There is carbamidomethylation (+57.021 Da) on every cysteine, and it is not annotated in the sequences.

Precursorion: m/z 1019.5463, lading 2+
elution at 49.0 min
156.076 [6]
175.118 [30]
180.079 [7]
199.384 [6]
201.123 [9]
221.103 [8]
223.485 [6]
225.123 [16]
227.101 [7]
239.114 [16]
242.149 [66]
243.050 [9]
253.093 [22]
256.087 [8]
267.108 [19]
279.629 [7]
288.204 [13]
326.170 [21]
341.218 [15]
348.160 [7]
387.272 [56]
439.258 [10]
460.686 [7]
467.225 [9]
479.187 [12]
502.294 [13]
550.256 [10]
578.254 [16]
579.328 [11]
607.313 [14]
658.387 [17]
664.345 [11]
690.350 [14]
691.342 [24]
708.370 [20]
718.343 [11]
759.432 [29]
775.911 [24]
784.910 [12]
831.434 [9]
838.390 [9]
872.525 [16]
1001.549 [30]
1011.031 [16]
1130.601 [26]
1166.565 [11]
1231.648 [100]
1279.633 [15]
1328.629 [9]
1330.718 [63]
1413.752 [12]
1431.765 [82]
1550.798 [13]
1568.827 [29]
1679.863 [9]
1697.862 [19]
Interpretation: unknown
Measured neutral mass: 2037.078 Da

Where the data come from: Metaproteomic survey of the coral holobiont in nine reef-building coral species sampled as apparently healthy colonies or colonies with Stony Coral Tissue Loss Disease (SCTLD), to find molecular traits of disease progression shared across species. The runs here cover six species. For digestion, trypsin was used. MS/MS acquired on Orbitrap Fusion Lumos.